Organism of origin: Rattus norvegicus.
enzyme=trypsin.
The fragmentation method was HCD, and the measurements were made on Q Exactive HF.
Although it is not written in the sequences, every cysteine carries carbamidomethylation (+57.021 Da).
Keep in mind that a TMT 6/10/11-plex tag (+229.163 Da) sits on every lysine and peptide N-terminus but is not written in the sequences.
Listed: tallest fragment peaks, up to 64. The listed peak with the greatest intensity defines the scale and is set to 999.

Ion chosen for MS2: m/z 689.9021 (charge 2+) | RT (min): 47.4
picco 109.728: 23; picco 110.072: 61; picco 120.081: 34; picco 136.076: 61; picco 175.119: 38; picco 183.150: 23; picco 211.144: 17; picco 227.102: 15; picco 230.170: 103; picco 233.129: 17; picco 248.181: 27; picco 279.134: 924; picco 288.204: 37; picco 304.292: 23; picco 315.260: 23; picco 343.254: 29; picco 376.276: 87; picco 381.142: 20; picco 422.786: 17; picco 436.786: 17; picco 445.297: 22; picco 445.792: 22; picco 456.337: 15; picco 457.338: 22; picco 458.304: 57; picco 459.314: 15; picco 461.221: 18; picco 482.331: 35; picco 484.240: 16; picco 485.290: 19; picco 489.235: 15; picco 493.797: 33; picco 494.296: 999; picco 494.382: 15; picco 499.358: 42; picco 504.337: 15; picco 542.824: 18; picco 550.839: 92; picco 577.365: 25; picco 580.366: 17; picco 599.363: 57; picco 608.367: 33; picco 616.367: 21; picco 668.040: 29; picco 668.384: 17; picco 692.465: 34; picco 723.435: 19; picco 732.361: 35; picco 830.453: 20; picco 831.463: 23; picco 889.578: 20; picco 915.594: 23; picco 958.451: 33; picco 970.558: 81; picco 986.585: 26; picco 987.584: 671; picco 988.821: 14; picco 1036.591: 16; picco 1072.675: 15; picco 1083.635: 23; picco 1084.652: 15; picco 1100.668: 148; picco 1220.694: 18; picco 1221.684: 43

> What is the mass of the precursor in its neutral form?
Mass (neutral) 1377.790 Da, computed as (m/z − 1.00728) × 2.

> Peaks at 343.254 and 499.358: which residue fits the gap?
The spacing of 156.104 matches arginine (R), whose residue mass is 156.101.

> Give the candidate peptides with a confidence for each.
LRPLYDIPY
Probability correct: 0.98
Other candidates: none found

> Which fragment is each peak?
  136.076 imm(Y)
  183.150 PL-28 internal
  211.144 PL internal
  230.170 intact tag
  279.134 y2
  315.260 a1
  343.254 b1
  436.786 b5^2
  482.331 b2-17
  485.290 b6-18^2
  489.235 y4-18
  494.296 b6^2
  499.358 b2
  550.839 b7^2
  599.363 b8^2
  692.465 b4-17
  970.558 b6-17
  987.584 b6
  1072.675 a7
  1083.635 b7-17
  1100.668 b7